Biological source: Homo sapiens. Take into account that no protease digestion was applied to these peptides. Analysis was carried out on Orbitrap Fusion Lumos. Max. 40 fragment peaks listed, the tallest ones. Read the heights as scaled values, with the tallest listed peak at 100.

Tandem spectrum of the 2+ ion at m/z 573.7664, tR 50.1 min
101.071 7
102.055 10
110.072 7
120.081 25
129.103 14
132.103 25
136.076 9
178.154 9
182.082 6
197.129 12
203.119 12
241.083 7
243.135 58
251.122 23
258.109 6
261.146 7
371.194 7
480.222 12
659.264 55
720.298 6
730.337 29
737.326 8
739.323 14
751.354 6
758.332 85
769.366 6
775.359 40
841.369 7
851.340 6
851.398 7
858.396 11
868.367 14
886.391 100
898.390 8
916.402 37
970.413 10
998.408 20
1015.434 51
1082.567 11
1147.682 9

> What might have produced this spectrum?
FMQHDVQEL [0.99]

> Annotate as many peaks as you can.
101.071  Q immonium
102.055  E immonium
110.072  H immonium
120.081  F immonium
132.103  y1
243.135  y2-H2O
251.122  a2
258.109  int(QE)
261.146  y2
371.194  y3-H2O
480.222  int(QHDV)
659.264  b5
730.337  a6
758.332  b6
851.398  y7-NH3
858.396  a7
886.391  b7
998.408  b8-NH3
1015.434  b8

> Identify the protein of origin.
Ubiquitin carboxyl-terminal hydrolase 7 (USP7, Q93009), residues 291 to 299.

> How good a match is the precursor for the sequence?
We calculate m/z 573.7660, so the error is +0.6 ppm.